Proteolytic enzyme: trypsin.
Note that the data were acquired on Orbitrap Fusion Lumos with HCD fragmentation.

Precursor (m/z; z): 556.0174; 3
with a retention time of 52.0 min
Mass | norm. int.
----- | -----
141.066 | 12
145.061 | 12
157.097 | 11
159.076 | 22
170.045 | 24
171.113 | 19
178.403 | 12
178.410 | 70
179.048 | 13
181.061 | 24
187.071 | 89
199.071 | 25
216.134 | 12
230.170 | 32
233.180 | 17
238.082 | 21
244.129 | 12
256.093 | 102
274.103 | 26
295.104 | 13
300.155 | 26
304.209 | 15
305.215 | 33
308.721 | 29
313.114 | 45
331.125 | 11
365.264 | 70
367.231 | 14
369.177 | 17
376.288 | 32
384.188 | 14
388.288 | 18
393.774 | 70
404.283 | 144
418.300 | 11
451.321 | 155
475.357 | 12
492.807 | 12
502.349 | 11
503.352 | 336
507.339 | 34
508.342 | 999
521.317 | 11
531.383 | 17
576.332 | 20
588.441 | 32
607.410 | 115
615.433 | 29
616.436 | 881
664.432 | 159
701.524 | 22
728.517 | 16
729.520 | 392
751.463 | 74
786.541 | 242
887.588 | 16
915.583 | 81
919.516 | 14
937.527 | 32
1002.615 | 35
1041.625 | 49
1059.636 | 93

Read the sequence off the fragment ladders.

For precursor m/z 556.0174 and charge 3+: neutral mass 1665.030 Da.

The y-ion series, read from the C-terminus, with a start of 19.018 (water plus a proton):
y1 451.321: +432.303 = K(+304.21)
y2 508.342: +57.021 = G
y3 607.410: +99.068 = V
y4 664.432: +57.022 = G
y5 751.463: +87.031 = S
y(n) 937.527: +186.064 = a gap consistent with W, or A + D, or E + G
The whole peptide (MH+) lies 728.51 above the last y ion, matching an unresolved gap

b series, read from the N-terminus, starting from a proton (1.007):
b1 404.283: +403.276 = V with the terminal +304.21
b2 503.352: +99.069 = V
b3 616.436: +113.084 = L/I
b4 729.520: +113.084 = L/I
b5 786.541: +57.021 = G
b6 915.583: +129.042 = E
b7 1002.615: +87.032 = S
b8 1059.636: +57.021 = G
What remains between the final b ion and the whole peptide (MH+, less water)? 588.39 = a gap consistent with K(+304.21) + R

This spectrum was matched to [+304.2071]-VVLIGESGVGK[+304.2071], which has a computed mass of 1665.032 Da. The steps do not tell L from I, so the letters chosen there are not shown by the ladders.

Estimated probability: 99%
Annotated peaks: {"int. SG": 145.06, "int. GV": 157.10, "int. GE-CO": 159.08, "int. IG": 171.11, "int. GE": 187.07, "int. SGV": 244.13, "int. GES-H2O": 256.09, "int. GES": 274.10, "int. IGE": 300.16, "y3^2+": 304.21, "whole tag": 305.22, "int. GESG": 331.13, "y5-H2O^2+": 367.23, "a1": 376.29, "b1": 404.28, "y1": 451.32, "a2": 475.36, "b2": 503.35, "y2": 508.34, "a3": 588.44, "y3": 607.41, "b3": 616.44, "y4": 664.43, "a4": 701.52, "b4": 729.52, "y5": 751.46, "b5": 786.54, "a6": 887.59, "b6": 915.58, "y7-H2O": 919.52, "y7": 937.53, "b7": 1002.62, "b8-H2O": 1041.63, "b8": 1059.64}